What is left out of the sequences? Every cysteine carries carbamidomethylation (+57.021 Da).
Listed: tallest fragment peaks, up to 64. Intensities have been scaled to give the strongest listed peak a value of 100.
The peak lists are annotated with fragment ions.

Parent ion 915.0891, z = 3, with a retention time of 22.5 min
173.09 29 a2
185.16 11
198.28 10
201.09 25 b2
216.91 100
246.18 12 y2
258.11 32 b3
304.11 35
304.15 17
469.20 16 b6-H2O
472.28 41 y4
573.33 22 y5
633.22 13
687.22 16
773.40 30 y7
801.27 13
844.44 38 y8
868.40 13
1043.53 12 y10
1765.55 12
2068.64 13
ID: AEGAGTEEEGTPKENEAQAAAETPEVK
ID confidence: highly likely
Close rivals: none close
PTMs: none; Monoisotopic mass: 2742.2468 Da; Mass error: -0.5 ppm; Matched intensity: 51%; Cleavages seen: 8 of 26; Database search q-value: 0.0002; Protein match: Brain acid soluble protein 1 (BASP1, P80724); Position in protein: 26-52; Order taken from the database: A1-E2, A4-A17, Q18-A19, A21-E22, P24-E25, V26-K27

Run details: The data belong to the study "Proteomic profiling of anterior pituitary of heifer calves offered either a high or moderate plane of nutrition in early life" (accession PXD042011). Sampled organism(s): Bos taurus. The sample: material: anterior pituitary; time: 21 weeks of age. The digesting enzyme was trypsin. Precursors were fragmented using HCD; instrument: Q Exactive HF.